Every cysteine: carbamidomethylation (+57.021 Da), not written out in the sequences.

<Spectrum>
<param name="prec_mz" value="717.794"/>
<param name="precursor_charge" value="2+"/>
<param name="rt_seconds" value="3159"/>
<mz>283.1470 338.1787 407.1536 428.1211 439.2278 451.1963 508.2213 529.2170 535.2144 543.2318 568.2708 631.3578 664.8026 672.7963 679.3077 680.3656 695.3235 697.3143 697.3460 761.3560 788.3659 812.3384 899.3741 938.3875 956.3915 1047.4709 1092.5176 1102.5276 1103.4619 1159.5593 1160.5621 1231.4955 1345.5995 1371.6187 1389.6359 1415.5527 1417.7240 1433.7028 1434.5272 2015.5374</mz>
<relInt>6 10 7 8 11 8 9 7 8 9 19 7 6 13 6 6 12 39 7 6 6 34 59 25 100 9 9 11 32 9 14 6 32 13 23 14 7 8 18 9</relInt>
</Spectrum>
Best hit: [Gln->pyro-Glu]-QGYFGSDEETYR
Estimated confidence: 99%
Molecular formula: C63H83N15O24
Calculated monoisotopic mass: 1433.5735 Da
Explained intensity: 55%
Bond coverage: 8 of 11
Neutral mass: 1433.573 Da
Residues the ladder does not order: Q1-Y3, Y11-R12
Ion assignments: 956.3915 is y8, 899.3741 is y7, 697.3143 is y5, 812.3384 is y6, 1103.4619 is y9, 938.3875 is y8-H2O, 568.2708 is y4, 439.2278 is y3, 338.1787 is y2, 543.2318 is y9-H2O++, 407.1536 is internal-FGSD, 679.3077 is y5-H2O

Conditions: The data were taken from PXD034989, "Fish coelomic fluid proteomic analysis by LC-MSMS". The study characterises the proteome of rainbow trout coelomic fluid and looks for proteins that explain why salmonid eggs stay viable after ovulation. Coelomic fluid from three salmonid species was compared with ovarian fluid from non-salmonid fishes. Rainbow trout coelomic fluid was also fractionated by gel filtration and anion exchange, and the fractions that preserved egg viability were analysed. Enzyme: trypsin. Run on timsTOF Pro.